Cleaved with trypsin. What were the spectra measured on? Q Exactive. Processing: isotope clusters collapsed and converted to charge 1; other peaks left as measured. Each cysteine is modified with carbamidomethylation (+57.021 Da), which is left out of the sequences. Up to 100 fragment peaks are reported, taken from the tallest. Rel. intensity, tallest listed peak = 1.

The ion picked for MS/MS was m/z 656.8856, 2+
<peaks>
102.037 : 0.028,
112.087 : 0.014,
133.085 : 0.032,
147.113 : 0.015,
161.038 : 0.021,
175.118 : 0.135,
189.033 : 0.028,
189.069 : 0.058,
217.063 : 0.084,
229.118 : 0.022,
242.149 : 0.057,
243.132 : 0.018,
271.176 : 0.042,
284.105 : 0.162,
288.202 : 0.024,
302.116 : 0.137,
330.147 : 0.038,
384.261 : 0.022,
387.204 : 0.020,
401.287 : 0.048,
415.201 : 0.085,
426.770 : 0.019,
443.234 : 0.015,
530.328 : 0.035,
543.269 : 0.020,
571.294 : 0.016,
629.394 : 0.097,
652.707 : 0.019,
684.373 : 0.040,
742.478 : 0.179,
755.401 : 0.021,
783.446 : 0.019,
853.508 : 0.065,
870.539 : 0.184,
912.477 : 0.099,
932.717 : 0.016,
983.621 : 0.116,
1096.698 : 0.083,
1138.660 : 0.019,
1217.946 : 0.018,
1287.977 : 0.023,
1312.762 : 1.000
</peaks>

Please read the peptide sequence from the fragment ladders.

The neutral mass of the precursor (m/z 656.8856, 2+) is 1311.757 Da.

y-ion ladder, read starting at the C-terminus, from H2O plus a proton (19.018):
y1 175.118: +156.100 = R
y2 288.202: +113.084 = L/I
y3 401.287: +113.085 = L/I
y4 530.328: +129.041 = E
y5 629.394: +99.066 = V
y6 742.478: +113.084 = L/I
y7 870.539: +128.061 = Q
y8 983.621: +113.082 = L/I
y9 1096.698: +113.077 = L/I
Mass difference, last y ion to MH+: 216.07 = possibly D + T, or E + S

With a proton (1.007) as the starting point, the b ladder from the N-terminus reads:
b2 217.063: +216.056 = possibly D + T, or E + S
b3 330.147: +113.084 = L/I
b4 443.234: +113.087 = L/I
b5 571.294: +128.060 = Q
b6 684.373: +113.079 = L/I
b7 783.446: +99.073 = V
b8 912.477: +129.031 = E
b10 1138.660: +226.183 = tentatively L/I + L/I
Last b ion to whole peptide (MH+, less water): 156.09 = R

That gives <216.056>LLQLVELLR; these steps do not settle the rest. Read L as L or I.

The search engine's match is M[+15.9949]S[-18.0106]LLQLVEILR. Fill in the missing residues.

- M[+15.9949]S[-18.0106]: calculated 216.057, observed 216.056
The peptide's calculated mass is 1311.758 Da.

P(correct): 0.90
Matched peaks: Imm-R-NH3 = 112.09 | y1 = 175.12 | a2 = 189.07 | b2 = 217.06 | int(VE) = 229.12 | int(LQ) = 242.15 | int(EI) = 243.13 | y2-NH3 = 271.18 | y2 = 288.20 | b3 = 330.15 | y3-NH3 = 384.26 | y3 = 401.29 | y7-H2O 2+ = 426.77 | b4 = 443.23 | y4 = 530.33 | b5 = 571.29 | y5 = 629.39 | b6 = 684.37 | y6 = 742.48 | b7 = 783.45 | y7-NH3 = 853.51 | y7 = 870.54 | b8 = 912.48 | y8 = 983.62 | y9 = 1096.70 | b10 = 1138.66 | prec = 1312.76